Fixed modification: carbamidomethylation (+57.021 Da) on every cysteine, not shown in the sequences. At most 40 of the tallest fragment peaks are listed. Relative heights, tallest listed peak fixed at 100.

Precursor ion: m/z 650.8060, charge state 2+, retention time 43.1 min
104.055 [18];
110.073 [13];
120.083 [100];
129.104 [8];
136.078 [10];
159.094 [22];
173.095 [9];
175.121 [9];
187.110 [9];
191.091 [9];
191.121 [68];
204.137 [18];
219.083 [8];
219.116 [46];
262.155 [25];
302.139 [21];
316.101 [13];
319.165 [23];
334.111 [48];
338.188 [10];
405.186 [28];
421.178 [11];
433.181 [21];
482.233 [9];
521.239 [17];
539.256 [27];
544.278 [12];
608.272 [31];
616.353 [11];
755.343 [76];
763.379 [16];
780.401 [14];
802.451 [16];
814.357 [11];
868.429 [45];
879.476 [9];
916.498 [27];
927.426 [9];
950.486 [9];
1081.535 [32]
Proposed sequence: MSDVIFSGSDSR
Assignment confidence: 99%
Calculated mass: 1299.5765 Da
Explained intensity: 50%
Protein's organism: Brochothrix thermosphacta
Measured neutral mass: 1299.597 Da
Residues whose order the peaks leave open: M1-S2, G8-D10
Marked peaks: 175.121 [y1], 262.155 [y2], 521.239 [y5], 608.272 [y6], 755.343 [y7], 868.429 [y8], 219.083 [b2], 334.111 [b3], 433.181 [b4], 316.101 [b3-18], 405.186 [a4], 302.139 [internal SDV], 104.055 [M immonium], 120.083 [F immonium]

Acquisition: Conditions of this sample: material: bacterial cells; medium: meat simulation medium; time: exponential growth phase. Digest: trypsin. MS/MS on Q Exactive HF-X, fragmentation by HCD.